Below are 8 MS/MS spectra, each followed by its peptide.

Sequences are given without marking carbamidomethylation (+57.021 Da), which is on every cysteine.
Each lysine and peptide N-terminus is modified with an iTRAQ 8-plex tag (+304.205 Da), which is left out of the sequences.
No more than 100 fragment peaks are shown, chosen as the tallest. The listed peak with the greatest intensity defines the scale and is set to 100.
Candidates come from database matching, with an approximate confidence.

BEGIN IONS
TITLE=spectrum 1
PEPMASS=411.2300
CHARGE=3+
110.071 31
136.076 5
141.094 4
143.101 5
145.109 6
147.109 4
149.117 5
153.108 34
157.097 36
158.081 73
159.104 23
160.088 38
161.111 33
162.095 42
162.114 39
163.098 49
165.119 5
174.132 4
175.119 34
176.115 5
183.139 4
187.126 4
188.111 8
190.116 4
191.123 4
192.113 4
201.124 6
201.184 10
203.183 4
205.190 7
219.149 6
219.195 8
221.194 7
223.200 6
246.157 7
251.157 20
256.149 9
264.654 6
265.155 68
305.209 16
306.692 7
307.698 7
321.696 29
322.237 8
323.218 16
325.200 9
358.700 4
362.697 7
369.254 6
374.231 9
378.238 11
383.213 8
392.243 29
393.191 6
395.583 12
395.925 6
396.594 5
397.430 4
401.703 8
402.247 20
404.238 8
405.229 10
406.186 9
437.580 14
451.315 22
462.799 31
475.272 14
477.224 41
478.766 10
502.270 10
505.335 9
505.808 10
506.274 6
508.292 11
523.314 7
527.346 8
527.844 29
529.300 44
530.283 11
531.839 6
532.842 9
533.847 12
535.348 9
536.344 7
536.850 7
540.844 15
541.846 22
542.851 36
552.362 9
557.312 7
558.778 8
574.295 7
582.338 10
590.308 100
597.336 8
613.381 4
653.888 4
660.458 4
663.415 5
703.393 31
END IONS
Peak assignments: 590.31 = y5 | 265.16 = b2^2 | 529.30 = b2 | 477.22 = y4 | 175.12 = y1 | 110.07 = Imm-H | 703.39 = y6 | 321.70 = b3^2 | 392.24 = b1 | 378.24 = b4^2 | 405.23 = prec-H2O^3 | 406.19 = y3 | 256.15 = b2-H2O^2 | 246.16 = y2
Best candidate: SHILACAR (prob. 0.90)

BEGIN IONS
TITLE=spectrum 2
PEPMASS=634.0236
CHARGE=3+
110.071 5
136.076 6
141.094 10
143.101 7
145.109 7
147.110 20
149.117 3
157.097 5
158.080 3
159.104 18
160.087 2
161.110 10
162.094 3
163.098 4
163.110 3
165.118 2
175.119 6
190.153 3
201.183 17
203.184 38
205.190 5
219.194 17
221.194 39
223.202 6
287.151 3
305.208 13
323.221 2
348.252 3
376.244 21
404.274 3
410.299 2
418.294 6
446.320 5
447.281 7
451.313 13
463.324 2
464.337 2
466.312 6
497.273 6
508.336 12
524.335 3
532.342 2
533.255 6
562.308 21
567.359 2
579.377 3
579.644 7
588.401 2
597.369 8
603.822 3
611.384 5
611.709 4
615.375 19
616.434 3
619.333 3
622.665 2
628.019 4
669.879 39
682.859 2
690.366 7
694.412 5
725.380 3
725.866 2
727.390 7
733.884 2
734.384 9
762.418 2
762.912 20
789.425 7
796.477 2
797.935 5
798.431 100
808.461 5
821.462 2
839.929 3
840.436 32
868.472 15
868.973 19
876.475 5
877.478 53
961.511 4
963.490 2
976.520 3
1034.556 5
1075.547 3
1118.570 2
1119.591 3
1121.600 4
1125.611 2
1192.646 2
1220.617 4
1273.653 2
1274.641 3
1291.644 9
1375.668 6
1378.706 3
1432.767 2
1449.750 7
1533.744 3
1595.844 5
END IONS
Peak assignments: 669.88 = y9^2 | 562.31 = b3 | 376.24 = b1 | 762.91 = y11^2 | 305.21 = cleaved tag | 451.31 = y1 | 508.34 = y2 | 1449.75 = b11 | 727.39 = y10^2 | 690.37 = b5 | 447.28 = b2 | 1375.67 = b10-NH3 | 497.27 = b7^2 | 808.46 = y4 | 694.41 = y3 | 628.02 = prec-H2O^3 | 976.52 = b7-NH3 | 725.38 = b11^2 | 619.33 = b4 | 603.82 = b9^2 | 348.25 = a1
Best candidate: AADGAFRVNWGK (prob. 0.99)

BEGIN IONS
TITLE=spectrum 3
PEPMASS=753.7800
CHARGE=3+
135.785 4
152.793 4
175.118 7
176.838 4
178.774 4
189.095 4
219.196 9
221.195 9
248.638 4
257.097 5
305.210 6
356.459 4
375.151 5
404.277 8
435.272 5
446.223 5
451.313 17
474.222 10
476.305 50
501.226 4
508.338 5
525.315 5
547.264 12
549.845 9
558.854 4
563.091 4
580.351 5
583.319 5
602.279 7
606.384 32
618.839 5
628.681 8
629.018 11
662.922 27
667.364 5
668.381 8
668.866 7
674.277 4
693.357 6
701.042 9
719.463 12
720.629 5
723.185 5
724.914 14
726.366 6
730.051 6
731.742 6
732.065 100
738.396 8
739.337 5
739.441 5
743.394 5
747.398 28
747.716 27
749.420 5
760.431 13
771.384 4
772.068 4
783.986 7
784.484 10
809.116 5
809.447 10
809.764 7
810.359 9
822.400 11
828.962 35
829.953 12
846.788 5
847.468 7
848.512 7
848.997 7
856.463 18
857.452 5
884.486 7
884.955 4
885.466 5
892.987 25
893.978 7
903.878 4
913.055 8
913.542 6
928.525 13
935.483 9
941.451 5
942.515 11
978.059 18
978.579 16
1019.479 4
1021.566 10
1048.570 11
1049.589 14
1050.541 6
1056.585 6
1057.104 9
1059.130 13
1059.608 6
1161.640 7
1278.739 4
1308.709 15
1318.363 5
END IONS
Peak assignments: 476.31 = b3^2 | 606.38 = b5^2 | 662.92 = b6^2 | 978.06 = b11-NH3^2 | 1308.71 = y10 | 928.53 = y12^2 | 719.46 = b7^2 | 822.40 = y6 | 1048.57 = y8 | 784.48 = b8^2 M+1 | 549.85 = b4^2 | 935.48 = y7 | 404.28 = b1 | 1161.64 = y9 | 175.12 = y1 | 848.51 = b9^2 | 783.99 = b8^2 | 305.21 = cleaved tag | 693.36 = y5 | 435.27 = y3
Best candidate: VKDFLLLEEEFIR (prob. 0.99)

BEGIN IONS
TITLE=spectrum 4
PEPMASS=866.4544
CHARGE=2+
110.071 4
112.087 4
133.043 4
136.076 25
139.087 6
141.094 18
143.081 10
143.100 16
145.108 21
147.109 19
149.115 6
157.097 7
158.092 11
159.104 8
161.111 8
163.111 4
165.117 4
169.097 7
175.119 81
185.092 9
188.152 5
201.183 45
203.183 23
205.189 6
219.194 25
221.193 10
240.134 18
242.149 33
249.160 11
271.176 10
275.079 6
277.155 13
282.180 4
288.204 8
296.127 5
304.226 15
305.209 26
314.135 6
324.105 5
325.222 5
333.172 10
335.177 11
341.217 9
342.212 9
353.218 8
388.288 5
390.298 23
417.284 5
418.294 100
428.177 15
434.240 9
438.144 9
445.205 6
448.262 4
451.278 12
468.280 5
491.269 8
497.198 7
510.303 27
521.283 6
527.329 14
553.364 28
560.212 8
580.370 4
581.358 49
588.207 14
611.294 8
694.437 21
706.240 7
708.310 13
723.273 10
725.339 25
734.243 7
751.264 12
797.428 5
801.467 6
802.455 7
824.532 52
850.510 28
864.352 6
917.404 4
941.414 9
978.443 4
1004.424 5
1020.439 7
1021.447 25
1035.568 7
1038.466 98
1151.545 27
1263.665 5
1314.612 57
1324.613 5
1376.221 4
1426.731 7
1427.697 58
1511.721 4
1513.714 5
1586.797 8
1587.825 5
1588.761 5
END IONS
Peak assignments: 418.29 = b1 | 1038.47 = y8 | 175.12 = y1 | 1427.70 = b9-NH3 | 1314.61 = y10 | 581.36 = b2 | 553.36 = a2 | 1151.55 = y9 | 725.34 = y5 | 1021.45 = y8-NH3 | 136.08 = Imm-Y | 390.30 = a1 | 694.44 = b3 | 428.18 = int PSEN | 588.21 = int PSENC | 277.16 = int YI | 708.31 = y5-NH3 | 249.16 = int YI-CO | 158.09 = y1-NH3 | 271.18 = y2-NH3 | 438.14 = int NCY | 434.24 = y3-NH3 | 941.41 = y7 | 185.09 = int PS | 288.20 = y2 | 611.29 = y4 | 157.10 = int PS-CO | 275.08 = int NC | 314.14 = int PSE | 133.04 = Imm-C(cam) | 112.09 = Imm-R-NH3
Best candidate: LYIPSENCYIR (prob. 0.99)

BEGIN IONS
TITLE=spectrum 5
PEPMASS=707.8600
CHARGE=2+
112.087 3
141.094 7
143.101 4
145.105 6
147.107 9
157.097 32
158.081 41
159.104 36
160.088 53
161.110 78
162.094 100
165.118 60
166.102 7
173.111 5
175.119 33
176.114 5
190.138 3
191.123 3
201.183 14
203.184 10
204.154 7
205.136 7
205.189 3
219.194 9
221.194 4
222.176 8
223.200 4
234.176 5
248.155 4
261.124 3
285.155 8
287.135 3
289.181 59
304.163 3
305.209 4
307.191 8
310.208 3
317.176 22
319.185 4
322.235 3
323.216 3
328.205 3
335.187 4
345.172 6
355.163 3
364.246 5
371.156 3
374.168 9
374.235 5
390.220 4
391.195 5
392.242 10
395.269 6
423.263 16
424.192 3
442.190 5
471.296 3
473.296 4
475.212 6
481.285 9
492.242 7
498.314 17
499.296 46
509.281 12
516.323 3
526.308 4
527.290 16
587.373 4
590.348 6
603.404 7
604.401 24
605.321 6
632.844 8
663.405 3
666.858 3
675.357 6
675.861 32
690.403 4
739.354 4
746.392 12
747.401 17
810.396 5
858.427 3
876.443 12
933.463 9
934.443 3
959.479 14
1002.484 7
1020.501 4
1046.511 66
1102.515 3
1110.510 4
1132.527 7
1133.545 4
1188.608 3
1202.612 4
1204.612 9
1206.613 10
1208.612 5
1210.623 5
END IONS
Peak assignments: 175.12 = y1 | 675.86 = prec-CH4SO^2 | 747.40 = y7 | 959.48 = y9-CH4SO | 876.44 = y8 | 392.24 = b1 | 374.17 = y3-NH3 | 492.24 = y4 | 675.36 = b4-CH4SO | 605.32 = y5 | 475.21 = y4-NH3 | 364.25 = a1 | 810.40 = b5 | 391.20 = y3 | 739.35 = b4 | 112.09 = Imm-R-NH3 | 858.43 = y8-H2O | 304.16 = y2 | 287.14 = y2-NH3
Best candidate: SM[+15.9949]EAAITSER (prob. 0.90)

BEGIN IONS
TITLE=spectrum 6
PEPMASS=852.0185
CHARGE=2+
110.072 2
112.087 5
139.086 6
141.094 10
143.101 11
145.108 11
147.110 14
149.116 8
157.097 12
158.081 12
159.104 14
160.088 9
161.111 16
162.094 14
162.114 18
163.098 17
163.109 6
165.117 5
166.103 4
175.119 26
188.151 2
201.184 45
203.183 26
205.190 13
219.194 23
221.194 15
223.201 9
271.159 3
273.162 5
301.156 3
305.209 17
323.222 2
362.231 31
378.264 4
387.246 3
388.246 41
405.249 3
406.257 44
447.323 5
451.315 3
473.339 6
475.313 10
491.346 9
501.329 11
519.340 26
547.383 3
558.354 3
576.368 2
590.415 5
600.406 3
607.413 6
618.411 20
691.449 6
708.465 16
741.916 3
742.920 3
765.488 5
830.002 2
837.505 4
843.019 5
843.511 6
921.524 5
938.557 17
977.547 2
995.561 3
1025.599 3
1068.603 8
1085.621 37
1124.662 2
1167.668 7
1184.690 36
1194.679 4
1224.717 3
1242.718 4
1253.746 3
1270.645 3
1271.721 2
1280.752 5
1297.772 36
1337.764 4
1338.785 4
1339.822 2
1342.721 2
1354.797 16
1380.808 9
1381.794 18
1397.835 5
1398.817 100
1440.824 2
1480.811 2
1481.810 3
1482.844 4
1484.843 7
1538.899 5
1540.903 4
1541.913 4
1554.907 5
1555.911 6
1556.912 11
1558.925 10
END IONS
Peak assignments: 406.26 = b1 | 1085.62 = y6 | 1184.69 = y7 | 1297.77 = y8 | 175.12 = y1 | 519.34 = b2 | 618.41 = b3 | 305.21 = cleaved tag | 938.56 = y5 | 708.47 = y3 | 501.33 = b2-H2O | 491.35 = a2 | 1068.60 = y6-NH3 | 1167.67 = y7-NH3 | 607.41 = y2 | 843.51 = prec-NH3^2 | 691.45 = y3-NH3 | 921.52 = y5-NH3 | 843.02 = prec-H2O^2 | 590.42 = a3 | 765.49 = b4 | 112.09 = Imm-R-NH3 | 1280.75 = y8-NH3 | 837.51 = y4 | 378.26 = a1 | 995.56 = b6 | 600.41 = b3-H2O | 977.55 = b6-H2O
Best candidate: TIVFTETKR (prob. 0.99)

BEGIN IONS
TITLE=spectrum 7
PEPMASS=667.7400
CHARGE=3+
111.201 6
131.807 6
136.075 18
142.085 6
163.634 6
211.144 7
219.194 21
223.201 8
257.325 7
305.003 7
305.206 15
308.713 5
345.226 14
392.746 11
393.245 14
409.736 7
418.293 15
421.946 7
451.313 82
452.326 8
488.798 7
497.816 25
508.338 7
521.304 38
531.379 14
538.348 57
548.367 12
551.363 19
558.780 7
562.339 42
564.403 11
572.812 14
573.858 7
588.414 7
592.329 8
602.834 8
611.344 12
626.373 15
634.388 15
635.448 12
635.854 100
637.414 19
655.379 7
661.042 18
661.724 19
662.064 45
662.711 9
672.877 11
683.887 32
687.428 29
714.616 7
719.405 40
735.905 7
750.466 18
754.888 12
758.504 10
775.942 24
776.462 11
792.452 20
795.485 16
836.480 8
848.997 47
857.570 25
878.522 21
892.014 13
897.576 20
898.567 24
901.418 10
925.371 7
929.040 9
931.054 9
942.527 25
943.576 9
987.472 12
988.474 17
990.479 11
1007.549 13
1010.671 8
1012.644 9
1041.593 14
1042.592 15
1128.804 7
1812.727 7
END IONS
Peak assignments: 451.31 = y1 | 662.06 = prec-NH3^3 | 562.34 = b8^2 | 719.41 = b11^2 | 683.89 = b10^2 | 497.82 = b7^2 | 857.57 = b6 | 775.94 = b12^2 | 878.52 = y5 | 792.45 = y12^2 | 661.72 = prec-H2O^3 | 750.47 = y4 | 418.29 = b1 | 626.37 = b9^2 | 572.81 = y7^2 | 531.38 = b2 | 1007.55 = y6 | 635.45 = y3 | 564.40 = y2 | 758.50 = b5 | 735.91 = y11^2
Best candidate: ILGIGVHEQDALK (prob. 0.99)

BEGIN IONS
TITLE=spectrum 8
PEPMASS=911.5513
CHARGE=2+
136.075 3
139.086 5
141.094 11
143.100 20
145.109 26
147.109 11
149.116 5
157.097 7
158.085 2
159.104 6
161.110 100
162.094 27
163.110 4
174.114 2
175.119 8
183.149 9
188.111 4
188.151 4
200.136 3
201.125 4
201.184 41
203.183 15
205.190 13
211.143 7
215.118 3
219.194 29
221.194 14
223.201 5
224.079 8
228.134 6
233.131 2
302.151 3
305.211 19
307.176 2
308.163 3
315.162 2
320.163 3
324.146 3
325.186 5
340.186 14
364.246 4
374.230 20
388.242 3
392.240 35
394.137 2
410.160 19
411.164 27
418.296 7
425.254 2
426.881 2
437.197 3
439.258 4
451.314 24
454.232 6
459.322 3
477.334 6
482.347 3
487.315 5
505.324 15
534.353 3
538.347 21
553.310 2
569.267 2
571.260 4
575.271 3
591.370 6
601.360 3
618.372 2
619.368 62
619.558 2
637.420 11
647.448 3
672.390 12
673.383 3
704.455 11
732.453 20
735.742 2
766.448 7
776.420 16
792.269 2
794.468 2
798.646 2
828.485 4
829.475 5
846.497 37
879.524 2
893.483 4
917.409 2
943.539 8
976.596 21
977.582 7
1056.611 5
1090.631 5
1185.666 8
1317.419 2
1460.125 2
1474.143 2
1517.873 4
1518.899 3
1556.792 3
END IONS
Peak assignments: 619.37 = b3 | 846.50 = b5 | 392.24 = b1 | 451.31 = y1 | 538.35 = y2 | 976.60 = y6 | 732.45 = b4 | 305.21 = cleaved tag | 505.32 = b2 | 340.19 = int PLE | 637.42 = y3 | 704.46 = a4 | 943.54 = b6 | 1185.67 = b8 | 766.45 = y4 | 591.37 = a3 | 477.33 = a2 | 1056.61 = b7 | 325.19 = int INP | 1090.63 = y7 | 487.32 = b2-H2O | 829.48 = b5-NH3 | 364.25 = a1 | 828.49 = b5-H2O | 601.36 = b3-H2O | 879.52 = y5
Best candidate: SLNINPLEVSK (prob. 0.99)

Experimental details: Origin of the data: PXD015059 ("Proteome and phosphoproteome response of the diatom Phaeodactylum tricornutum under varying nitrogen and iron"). Source species: Phaeodactylum tricornutum. Digested with trypsin. For these measurements the instrument was LTQ Orbitrap Velos.